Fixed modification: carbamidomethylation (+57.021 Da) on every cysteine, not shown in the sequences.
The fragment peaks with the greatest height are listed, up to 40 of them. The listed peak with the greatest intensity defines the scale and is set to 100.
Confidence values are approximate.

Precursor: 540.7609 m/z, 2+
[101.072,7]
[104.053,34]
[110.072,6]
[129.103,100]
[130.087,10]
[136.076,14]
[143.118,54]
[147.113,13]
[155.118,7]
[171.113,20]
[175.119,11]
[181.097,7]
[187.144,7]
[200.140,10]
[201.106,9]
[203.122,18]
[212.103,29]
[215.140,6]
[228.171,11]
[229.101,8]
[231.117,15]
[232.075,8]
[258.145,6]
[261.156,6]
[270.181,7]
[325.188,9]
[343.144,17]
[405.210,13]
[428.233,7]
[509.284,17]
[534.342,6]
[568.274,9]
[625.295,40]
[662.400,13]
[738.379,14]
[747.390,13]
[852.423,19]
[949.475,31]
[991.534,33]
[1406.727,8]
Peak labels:
129.103,y1-H2O
625.295,y6
104.053,immonium M
949.475,y9
852.423,y8
343.144,b3
136.076,immonium Y
738.379,y7
147.113,y1
405.210,y4
130.087,y1-NH3
325.188,internal PNI
201.106,a2
568.274,y5
229.101,b2
261.156,y2
Call: MPNIGYGSNK (99%)
Molecular formula: C46H73N13O15S
Calculated mass: 1079.5070 Da
Error: +0.2 ppm
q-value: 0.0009
Observed mass: 1079.507 Da
Cleavage: one end was not made by the enzyme

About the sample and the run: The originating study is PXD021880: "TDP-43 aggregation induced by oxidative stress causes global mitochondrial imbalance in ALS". Organism of origin: Mus musculus. Digestion enzyme: trypsin. The experiment used Q Exactive HF as its mass spectrometer. The software merged each recognised isotope cluster into one peak at charge 1.